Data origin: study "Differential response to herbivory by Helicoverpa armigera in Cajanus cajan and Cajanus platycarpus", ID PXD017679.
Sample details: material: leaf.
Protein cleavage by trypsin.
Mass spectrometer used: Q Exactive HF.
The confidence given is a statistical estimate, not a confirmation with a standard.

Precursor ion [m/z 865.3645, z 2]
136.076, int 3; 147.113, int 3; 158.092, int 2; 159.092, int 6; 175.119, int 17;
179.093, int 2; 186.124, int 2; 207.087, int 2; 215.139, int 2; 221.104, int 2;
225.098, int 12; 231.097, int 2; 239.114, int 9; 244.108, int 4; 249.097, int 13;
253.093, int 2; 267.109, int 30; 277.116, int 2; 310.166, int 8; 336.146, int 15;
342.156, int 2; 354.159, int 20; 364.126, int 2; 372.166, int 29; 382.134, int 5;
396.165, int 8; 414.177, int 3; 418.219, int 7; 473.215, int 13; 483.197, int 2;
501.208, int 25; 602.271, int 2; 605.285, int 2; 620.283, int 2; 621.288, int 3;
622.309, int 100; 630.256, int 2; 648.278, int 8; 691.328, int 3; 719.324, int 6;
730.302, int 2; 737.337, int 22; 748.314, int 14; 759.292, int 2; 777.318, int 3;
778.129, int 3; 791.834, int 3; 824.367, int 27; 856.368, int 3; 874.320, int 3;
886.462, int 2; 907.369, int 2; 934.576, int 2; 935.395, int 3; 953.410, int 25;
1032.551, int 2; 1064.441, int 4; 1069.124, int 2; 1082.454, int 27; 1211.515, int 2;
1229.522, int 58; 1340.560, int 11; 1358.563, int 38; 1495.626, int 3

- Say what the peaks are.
  y1 175.119; y3 418.219; y5 622.309; y6 737.337; y7 824.367; y8 953.410; y9 1082.454; y10 1229.522; y11 1358.563; y12 1495.626; y12²⁺ 748.314; y13²⁺ 791.834; b3 372.166; b4 501.208; b5 648.278; b6 777.318; y1-NH3 158.092; y5-NH3 605.285; y8-H2O 935.395; y9-H2O 1064.441; y10-H2O 1211.515; y11-H2O 1340.560; b3-H2O 354.159; b4-H2O 483.197; a4 473.215; a5 620.283; precursor-H2O²⁺ 856.368; internal SH-H2O 207.087; internal SH 225.098; internal HE-CO 239.114; internal GW 244.108; internal HE-H2O 249.097; internal HE 267.109; internal EF 277.116; internal HEF-H2O 396.165; internal HEF 414.177; Imm-W 159.092

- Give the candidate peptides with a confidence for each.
  FSHEFEESN(deam)GFGWR (confidence 0.99)